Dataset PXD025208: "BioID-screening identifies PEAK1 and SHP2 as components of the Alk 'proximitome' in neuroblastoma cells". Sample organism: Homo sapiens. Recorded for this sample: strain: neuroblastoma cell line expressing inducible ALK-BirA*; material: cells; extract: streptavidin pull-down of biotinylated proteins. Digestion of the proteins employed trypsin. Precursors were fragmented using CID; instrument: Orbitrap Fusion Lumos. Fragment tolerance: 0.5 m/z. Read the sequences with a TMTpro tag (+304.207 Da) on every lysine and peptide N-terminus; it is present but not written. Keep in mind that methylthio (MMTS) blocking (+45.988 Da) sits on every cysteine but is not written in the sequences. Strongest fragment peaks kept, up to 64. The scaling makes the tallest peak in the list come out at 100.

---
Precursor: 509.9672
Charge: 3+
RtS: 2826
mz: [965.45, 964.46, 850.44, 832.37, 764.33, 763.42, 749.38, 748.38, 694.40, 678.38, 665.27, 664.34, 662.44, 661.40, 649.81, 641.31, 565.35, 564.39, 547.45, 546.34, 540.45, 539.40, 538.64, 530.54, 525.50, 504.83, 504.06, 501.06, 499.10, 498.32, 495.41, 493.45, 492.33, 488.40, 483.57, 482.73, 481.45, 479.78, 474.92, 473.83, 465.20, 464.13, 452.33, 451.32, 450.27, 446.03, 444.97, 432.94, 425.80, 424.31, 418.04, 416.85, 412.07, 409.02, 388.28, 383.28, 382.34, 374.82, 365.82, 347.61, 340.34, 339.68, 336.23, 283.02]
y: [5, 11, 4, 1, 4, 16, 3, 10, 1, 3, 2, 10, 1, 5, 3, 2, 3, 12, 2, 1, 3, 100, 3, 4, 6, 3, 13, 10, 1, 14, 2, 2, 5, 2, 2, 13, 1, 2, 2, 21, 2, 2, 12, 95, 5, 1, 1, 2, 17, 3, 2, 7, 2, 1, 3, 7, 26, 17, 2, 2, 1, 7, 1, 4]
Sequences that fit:
#1 TEEVSNLK | 99%
Monoisotopic mass: 1526.8801 Da
Precursor mass error: -0.2 ppm
Matched intensity: 74%
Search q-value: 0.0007
Protein's organism: Homo sapiens
Interpreted peaks: 339.68 = y3^2+; 382.34 = b4^2+; 416.85 = b5-18^2+; 425.80 = b5^2+; 432.94 = y5^2+; 451.32 = y1; 452.33 = y1 iso1; 473.83 = b6-18^2+; 482.73 = b6^2+; 504.06 = precursor-18^3+; 539.40 = b7^2+; 547.45 = y2-17; 564.39 = y2; 565.35 = y2 iso1; 661.40 = y3-17; 662.44 = y3-17 iso1; 664.34 = b3; 665.27 = b3 iso1; 678.38 = y3; 763.42 = b4; 764.33 = b4 iso1; 850.44 = b5; 964.46 = b6; 965.45 = b6 iso1